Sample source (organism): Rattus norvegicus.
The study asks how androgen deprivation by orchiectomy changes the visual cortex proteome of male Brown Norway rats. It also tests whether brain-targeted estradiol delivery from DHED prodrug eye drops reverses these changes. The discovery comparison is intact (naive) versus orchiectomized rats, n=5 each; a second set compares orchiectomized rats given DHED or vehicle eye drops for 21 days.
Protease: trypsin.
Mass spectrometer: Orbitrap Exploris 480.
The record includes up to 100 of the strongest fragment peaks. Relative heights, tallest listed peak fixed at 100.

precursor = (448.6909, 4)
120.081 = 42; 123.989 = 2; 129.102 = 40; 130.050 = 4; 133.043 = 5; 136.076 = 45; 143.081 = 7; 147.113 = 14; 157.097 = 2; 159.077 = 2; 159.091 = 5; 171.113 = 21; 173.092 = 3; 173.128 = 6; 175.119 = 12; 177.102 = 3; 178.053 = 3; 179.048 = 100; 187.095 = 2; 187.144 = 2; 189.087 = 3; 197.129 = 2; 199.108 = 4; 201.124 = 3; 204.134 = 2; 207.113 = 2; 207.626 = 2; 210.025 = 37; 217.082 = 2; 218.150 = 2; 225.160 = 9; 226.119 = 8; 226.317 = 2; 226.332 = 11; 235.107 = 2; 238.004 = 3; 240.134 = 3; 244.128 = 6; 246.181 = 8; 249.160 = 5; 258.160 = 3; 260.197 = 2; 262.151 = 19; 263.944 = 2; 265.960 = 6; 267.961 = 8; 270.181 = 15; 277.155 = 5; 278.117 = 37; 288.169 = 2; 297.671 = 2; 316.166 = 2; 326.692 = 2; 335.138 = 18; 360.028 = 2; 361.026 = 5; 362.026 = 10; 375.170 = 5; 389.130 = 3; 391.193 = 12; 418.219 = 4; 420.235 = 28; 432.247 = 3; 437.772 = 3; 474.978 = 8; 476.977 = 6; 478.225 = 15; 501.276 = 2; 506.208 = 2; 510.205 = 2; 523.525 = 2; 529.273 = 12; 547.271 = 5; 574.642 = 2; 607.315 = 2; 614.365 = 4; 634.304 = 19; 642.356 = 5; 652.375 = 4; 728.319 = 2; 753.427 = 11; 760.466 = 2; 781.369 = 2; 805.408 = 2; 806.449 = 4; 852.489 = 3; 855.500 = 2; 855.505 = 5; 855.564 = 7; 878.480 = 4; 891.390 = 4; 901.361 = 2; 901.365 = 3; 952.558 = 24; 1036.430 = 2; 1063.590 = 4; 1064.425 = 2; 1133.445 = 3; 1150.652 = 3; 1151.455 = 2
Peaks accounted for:
imm Y: 136.076
y1: 175.119
y3-H2O(2+): 187.095
b2-H2O: 226.119
b2: 244.128
y2: 262.151
b3: 375.170
y3: 391.193
y4: 478.225
b4: 506.208
y6: 728.319
y7: 891.390
b8: 901.365
a9: 1036.430
b9: 1064.425
b10-H2O: 1133.445
b10: 1151.455
Candidate: DKMMNGSHYSYSESR - almost certain, 99%
Modified residues: none | Monoisotopic mass: 1790.7352 Da | Bond coverage: 10 of 14 | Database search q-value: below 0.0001 | Organism: Rattus norvegicus | Neutral mass: 1790.734 Da | Order not fixed by the main ion series: D1-K2, N5-H8
Probable co-eluting peptide: GGFSDADVK (2+), giving y1 147.113, y2 246.181, y4 432.247, y5 547.271, y6 634.304, y7 781.369